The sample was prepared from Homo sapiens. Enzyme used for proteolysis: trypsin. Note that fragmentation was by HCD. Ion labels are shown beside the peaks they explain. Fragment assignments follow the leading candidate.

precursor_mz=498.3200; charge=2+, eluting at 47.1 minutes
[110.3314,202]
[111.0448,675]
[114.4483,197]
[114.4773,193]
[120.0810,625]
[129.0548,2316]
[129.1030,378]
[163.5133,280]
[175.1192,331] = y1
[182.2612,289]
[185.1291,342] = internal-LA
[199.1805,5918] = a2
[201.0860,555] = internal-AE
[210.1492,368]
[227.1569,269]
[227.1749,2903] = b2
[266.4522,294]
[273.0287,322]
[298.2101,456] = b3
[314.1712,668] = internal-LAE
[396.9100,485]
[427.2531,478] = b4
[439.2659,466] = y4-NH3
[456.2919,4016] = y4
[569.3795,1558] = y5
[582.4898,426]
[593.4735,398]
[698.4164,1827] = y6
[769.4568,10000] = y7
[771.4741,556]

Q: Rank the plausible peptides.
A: LLAELPALR
P(correct): 0.90